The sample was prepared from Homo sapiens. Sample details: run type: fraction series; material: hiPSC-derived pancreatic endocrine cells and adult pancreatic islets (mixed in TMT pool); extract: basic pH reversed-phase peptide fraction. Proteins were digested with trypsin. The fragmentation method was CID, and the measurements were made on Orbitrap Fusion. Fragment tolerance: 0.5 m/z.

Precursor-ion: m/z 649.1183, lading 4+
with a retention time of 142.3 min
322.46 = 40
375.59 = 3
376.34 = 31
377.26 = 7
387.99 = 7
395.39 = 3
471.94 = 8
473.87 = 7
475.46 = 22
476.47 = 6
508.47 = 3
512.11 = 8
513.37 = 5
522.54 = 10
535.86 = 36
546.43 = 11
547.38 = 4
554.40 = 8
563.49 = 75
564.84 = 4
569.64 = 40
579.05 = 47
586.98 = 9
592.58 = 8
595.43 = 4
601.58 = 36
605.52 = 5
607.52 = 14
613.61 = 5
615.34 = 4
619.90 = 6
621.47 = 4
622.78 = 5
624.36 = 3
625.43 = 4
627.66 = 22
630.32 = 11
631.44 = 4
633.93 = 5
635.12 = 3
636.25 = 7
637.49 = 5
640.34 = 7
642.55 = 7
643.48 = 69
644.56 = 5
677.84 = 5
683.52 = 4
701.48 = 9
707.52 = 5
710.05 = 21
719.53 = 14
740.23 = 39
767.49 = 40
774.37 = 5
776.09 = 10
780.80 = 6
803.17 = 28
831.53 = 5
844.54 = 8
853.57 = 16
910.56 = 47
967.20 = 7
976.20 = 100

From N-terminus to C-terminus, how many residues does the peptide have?
It contains 18 residues.

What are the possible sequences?
[+229.1629]-K[+229.1629]GQAVTLMMDATNMPAVK[+229.1629]
Confidence in the match: 99%
Lower-ranked matches: none found

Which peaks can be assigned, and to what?
- y4++, 322.46
- y1, 376.34
- y1 13C, 377.26
- b5++, 471.94
- y2, 475.46
- y2 13C, 476.47
- b6++, 522.54
- y3, 546.43
- y3 13C, 547.38
- b7++, 579.05
- y4-H2O, 625.43
- y4, 643.48
- b9++, 710.05
- y11++, 719.53
- b10++, 767.49
- y12++, 776.09
- b11++, 803.17
- b12-H2O++, 844.54
- b12++, 853.57
- b13++, 910.56
- b14++, 976.20

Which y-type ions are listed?
y1, y2, y3, y4, y11 and y12.

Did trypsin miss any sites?
Yes; the enzyme missed 1, after K1.

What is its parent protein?
Squalene synthase (FDFT1, P37268), residues 318 to 335.

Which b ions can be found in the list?
b5, b6, b7, b9, b10, b11, b12, b13 and b14.